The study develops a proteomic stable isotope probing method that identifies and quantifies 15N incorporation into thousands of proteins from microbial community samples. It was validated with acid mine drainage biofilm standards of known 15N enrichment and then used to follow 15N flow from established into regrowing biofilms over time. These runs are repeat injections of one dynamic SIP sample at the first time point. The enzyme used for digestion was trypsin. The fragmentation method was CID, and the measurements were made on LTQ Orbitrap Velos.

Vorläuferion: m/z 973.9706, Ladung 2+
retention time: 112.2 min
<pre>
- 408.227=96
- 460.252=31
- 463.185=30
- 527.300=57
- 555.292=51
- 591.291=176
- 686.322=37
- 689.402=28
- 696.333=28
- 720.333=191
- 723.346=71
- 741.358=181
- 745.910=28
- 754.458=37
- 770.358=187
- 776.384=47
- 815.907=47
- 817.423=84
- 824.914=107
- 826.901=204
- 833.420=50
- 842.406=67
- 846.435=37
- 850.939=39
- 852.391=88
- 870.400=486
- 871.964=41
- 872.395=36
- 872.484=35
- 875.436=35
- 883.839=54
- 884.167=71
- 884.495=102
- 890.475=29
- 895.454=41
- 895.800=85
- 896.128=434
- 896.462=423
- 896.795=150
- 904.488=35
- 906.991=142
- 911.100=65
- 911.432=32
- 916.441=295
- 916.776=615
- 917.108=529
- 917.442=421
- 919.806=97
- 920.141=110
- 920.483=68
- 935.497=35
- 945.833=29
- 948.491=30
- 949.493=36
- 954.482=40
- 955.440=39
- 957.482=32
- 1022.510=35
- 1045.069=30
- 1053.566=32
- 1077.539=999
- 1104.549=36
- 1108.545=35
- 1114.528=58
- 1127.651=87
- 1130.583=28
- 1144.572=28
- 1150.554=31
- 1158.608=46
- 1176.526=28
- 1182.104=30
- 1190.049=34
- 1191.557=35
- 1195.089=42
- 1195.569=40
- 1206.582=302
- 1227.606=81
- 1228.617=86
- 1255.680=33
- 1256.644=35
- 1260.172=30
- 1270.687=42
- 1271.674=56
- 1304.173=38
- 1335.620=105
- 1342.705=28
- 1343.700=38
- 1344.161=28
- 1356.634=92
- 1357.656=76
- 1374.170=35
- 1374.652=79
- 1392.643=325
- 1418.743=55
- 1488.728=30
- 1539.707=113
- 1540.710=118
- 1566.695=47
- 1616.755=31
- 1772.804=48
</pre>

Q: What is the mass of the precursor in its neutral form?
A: M = (m/z − 1.00728) × 2 = 1945.927 Da.

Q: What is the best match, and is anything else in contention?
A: {"FFLFGEQ[+0.9840]PFLQ[+0.9840]MEGVR": "99%"}

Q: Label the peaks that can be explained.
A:
408.227: b3
460.252: y4
527.300: a4
555.292: b4
591.291: y5
720.333: y6
723.346: b6-H2O
741.358: b6
770.358: y13^2
826.901: y14^2
833.420: y7
842.406: a7
852.391: b7-H2O
870.400: b7
1077.539: y9
1114.528: b9
1206.582: y10
1227.606: b10
1228.617: b10 iso1
1335.620: y11
1356.634: b11
1392.643: y12
1539.707: y13
1540.710: y13 iso1
1772.804: b15